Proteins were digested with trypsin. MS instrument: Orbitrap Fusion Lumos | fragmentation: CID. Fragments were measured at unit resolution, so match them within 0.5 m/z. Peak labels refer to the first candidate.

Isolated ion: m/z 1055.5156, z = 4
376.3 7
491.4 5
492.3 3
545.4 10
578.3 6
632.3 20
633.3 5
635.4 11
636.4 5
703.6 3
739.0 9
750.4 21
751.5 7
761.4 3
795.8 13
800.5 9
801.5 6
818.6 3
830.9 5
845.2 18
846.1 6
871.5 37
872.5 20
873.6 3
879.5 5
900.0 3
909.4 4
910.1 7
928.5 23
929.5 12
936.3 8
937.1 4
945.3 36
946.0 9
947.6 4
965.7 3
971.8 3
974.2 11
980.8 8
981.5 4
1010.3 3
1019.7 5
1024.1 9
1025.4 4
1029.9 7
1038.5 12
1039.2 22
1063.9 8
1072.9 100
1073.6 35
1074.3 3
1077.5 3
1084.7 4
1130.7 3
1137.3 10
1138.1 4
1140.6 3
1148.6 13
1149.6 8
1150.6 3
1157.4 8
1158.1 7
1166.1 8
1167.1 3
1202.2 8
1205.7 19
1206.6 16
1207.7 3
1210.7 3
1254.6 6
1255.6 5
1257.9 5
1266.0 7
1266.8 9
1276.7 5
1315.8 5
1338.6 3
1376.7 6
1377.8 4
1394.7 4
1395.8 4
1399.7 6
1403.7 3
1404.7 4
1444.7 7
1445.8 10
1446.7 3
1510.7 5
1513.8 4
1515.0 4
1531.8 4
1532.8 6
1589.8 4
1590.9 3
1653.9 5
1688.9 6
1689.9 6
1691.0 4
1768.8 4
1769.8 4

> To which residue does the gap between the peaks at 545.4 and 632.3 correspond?
Observed 86.9, residue mass 87.0, matched to serine (S).

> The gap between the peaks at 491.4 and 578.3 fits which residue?
The step is 86.9; serine (S) has residue mass 87.0 and matches it.

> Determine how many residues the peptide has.
36 residues in total.

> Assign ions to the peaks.
491.4 is y2+ | 578.3 is y3+ | 635.4 is y4+ | 750.4 is y5+ | 879.5 is y6+ | 945.3 is y15++ | 1024.1 is y17++ | 1072.9 is y18++ | 1137.3 is y19++ | 1315.8 is y22++ | 545.4 is b3+ | 632.3 is b4+ | 800.5 is b6+ | 871.5 is b7+ | 928.5 is b8+ | 739.0 is b13++ | 1589.8 is b14+ | 1688.9 is b15+ | 845.2 is b15++ | 974.2 is b17++ | 1038.5 is b18++ | 1130.7 is b20++ | 1166.1 is b21++ | 1157.4 is b21-H2O++ | 1205.7 is b22-H2O++ | 633.3 is b4+ iso1 | 636.4 is y4+ iso1 | 751.5 is y5+ iso1 | 801.5 is b6+ iso1 | 872.5 is b7+ iso1 | 929.5 is b8+ iso1 | 1590.9 is b14+ iso1 | 1689.9 is b15+ iso1

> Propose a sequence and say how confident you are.
1. [+229.1629]-EGESPAAGPPPQELVEEEPSAPPTLLEEETEDGSDK[+229.1629] | 99%

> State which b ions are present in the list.
b3, b4, b6, b7, b8, b13, b14, b15, b17, b18, b20 and b21.

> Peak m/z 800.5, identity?
The peak at m/z 800.5 is b6+: the first 6 residues (EGESPA), charge 1+.

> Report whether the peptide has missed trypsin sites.
The peptide contains none.